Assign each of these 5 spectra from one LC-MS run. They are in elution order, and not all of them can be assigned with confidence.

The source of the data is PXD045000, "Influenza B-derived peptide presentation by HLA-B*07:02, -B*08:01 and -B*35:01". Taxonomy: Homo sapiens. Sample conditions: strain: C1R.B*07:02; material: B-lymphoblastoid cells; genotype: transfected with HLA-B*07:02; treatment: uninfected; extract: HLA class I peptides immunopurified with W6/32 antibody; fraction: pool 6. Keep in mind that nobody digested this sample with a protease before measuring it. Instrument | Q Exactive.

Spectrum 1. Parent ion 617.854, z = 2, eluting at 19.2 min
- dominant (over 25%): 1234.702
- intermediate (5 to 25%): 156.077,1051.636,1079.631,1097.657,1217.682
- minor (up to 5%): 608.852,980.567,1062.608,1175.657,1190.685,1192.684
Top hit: RPRPTTVTAVH
Match confidence: uncertain
Identified fragments: y1 (156.077) | b9 (980.567) | b10 (1079.631) | b10-NH3 (1062.608) | a10 (1051.636) | prec-H2O^2 (608.852) | prec (1234.702)

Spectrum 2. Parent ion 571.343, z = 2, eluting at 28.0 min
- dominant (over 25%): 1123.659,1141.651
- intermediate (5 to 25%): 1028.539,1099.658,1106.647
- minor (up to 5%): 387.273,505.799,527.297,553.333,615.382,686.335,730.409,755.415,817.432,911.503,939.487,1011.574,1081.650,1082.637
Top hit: RVRDLDRVL
Match confidence: probable
Protein: Nischarin (NISCH, Q9Y2I1); Taxon: Homo sapiens
Identified fragments: y3 (387.273) | y5 (615.382) | y6 (730.409) | b4 (527.297) | b6 (755.415) | b7 (911.503) | b8^2 (505.799)

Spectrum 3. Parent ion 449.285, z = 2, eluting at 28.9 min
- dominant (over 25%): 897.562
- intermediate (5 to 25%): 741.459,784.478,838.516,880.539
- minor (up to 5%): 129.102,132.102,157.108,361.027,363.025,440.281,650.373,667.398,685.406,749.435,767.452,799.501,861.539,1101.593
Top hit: RPSLGRVL
Match confidence: favoured
Lower-ranked matches: RPSVRAVI (outside chance)
The fragments do not clearly separate these candidates.
Identified fragments under the best match: y1 (132.102) | y7 (741.459) | b6 (667.398) | b6-NH3 (650.373) | b7-NH3 (749.435) | prec-H2O^2 (440.281) | prec (897.562)

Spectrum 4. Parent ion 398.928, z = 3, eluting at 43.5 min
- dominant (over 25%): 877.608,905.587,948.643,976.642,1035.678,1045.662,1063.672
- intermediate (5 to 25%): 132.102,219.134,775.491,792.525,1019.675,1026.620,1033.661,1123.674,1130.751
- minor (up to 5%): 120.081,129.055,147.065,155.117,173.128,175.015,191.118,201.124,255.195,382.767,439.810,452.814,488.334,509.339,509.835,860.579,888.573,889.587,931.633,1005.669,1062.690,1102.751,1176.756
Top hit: GRRPLLVLASL
Match confidence: favoured
Lower-ranked matches: LPRRLVGLASL (outside chance)
The fragments do not clearly separate these candidates.
Identified fragments under the best match: y1 (132.102) | y2 (219.134) | b7 (792.525) | b9 (976.642) | b10 (1063.672) | y2-H2O (201.124) | b7-NH3 (775.491) | b8-NH3 (888.573) | b10-H2O (1045.662) | a9 (948.643) | a10 (1035.678)

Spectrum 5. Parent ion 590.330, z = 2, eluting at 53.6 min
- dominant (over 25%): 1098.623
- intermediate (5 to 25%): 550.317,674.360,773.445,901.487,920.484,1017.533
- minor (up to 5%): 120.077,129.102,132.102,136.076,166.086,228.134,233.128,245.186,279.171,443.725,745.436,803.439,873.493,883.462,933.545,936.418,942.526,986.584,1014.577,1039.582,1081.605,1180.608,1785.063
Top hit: SPYRAVVQIF
Match confidence: probable
Protein: F-box only protein 6 (FBXO6, Q9NRD1); Taxon: Homo sapiens
Identified fragments: y1 (166.086) | y2 (279.171) | b6 (674.360) | b8 (901.487) | b9 (1014.577) | a8 (873.493) | a9 (986.584) | imm(Y) (136.076)